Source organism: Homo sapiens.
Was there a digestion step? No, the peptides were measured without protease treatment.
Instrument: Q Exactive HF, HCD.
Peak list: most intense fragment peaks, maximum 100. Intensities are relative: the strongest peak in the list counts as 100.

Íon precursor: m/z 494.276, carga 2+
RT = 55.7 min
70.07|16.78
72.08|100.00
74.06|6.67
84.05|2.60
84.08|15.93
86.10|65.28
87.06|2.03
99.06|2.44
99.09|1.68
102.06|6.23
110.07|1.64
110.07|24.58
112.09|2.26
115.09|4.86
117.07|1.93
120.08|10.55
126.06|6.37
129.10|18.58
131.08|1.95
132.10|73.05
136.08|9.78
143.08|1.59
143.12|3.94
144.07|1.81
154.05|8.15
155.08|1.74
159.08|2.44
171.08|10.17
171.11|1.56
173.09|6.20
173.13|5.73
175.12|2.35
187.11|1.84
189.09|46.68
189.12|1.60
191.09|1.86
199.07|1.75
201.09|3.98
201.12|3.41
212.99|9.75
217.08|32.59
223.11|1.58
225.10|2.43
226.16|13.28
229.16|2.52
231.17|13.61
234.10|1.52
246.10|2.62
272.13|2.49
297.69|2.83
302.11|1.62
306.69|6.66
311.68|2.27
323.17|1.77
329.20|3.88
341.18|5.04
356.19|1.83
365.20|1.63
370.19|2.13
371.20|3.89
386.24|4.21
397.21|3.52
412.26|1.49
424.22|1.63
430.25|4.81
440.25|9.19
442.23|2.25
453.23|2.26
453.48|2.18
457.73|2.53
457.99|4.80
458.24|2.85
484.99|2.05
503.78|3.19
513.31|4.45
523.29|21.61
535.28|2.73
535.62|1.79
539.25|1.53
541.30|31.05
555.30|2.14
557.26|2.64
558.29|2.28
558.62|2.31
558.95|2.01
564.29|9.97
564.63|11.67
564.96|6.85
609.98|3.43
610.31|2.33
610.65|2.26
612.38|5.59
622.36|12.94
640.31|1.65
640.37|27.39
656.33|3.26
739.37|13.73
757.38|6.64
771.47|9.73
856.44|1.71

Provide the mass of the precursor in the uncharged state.
Using (m/z − 1.00728) × 2, the mass is 986.537 Da.

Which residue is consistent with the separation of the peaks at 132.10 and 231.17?
It works out to 99.07, which fits valine (V) (residue mass 99.07).

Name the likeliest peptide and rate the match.
SEPKDVTVL
Posterior probability: 99%

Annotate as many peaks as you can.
[(70.07, "imm. P"), (72.08, "imm. V"), (74.06, "imm. T"), (84.05, "imm. E-H2O"), (84.08, "imm. K-NH3"), (86.10, "imm. L/I"), (102.06, "imm. E"), (132.10, "y1"), (173.13, "int VT-CO"), (189.09, "a2"), (199.07, "b2-H2O"), (201.12, "int VT"), (217.08, "b2"), (226.16, "int PK"), (231.17, "y2"), (329.20, "y6-NH3²⁺"), (341.18, "int PKD"), (370.19, "b7-H2O²⁺"), (386.24, "y7²⁺"), (424.22, "b4-H2O"), (440.25, "int PKDV"), (442.23, "b4"), (539.25, "b5-H2O"), (541.30, "int PKDVT"), (557.26, "b5"), (640.37, "int PKDVTV"), (656.33, "b6"), (739.37, "b7-H2O"), (757.38, "b7"), (771.47, "y7"), (856.44, "b8")]

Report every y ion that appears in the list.
y1, y2 and y7.

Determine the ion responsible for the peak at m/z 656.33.
m/z 656.33 represents b6, namely the first 6 residues (SEPKDV), charge 1+.

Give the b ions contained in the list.
b2, b4, b5, b6, b7 and b8.